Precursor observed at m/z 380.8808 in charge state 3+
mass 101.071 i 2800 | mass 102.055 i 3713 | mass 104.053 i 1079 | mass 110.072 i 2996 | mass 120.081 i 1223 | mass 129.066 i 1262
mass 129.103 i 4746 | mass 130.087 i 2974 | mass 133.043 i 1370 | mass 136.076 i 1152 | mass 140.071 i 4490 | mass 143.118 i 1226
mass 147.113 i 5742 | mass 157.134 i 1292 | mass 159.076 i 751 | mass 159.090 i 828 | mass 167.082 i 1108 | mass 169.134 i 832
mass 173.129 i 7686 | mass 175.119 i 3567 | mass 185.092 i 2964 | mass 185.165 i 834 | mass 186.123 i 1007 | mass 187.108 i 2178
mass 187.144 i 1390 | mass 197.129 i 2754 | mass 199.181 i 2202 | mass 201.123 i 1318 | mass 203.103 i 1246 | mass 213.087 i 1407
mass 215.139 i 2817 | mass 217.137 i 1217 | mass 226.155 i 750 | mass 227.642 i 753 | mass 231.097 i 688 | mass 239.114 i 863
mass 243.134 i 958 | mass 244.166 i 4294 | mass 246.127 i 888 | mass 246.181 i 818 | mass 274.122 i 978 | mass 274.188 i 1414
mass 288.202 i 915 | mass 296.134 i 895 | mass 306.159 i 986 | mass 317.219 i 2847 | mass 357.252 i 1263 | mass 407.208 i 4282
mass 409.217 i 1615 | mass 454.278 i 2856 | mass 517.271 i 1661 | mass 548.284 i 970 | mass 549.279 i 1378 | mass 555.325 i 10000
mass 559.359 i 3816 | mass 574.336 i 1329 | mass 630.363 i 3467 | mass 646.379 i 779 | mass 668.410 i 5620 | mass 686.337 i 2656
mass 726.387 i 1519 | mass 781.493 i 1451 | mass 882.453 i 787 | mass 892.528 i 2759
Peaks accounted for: y1 (147.113), y3 (317.219), y4 (454.278), y4²⁺ (227.642), y5 (555.325), y6 (668.410), y7 (781.493), b2 (231.097), y1-H2O (129.103), y1-NH3 (130.087), y8-H2O (892.528), b2-H2O (213.087), a1 (102.055), a2 (203.103), THG internal (296.134), ITHG internal (409.217), immonium H (110.072)
Peptide matches:
1) ETELITHGLK 0.99
Modifications: none; Formula: C50H85N13O17; Matched intensity: 38%; Backbone bonds with an ion: 7 of 9; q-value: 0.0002; Protein: Lysophospholipase, putative (Tb08.11J15.160, D6XM23); Measured neutral mass: 1139.621 Da

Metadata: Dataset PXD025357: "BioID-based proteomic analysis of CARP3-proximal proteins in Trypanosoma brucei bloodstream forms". Taxonomy: Trypanosoma brucei. Conditions of this sample: material: cells; time: bloodstream form. Cleaved with trypsin. Acquisition was done on Q Exactive. Fragment m/z values are singly charged equivalents where a charge could be assigned, and as recorded otherwise.